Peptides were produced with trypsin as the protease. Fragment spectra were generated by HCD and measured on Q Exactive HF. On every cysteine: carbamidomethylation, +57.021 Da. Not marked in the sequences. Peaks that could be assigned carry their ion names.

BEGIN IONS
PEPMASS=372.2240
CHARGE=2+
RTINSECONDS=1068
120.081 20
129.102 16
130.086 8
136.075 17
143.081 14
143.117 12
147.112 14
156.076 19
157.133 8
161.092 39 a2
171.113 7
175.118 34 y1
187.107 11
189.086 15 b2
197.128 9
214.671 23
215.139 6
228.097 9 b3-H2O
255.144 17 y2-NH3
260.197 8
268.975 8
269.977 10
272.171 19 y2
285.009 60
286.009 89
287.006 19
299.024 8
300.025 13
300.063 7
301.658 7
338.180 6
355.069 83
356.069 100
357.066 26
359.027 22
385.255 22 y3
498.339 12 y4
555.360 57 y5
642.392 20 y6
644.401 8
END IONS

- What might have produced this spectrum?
  1. TSGILPR - near certain

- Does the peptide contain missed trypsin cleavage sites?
  No.

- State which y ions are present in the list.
  y1, y2, y3, y4, y5 and y6.

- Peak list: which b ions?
  b2.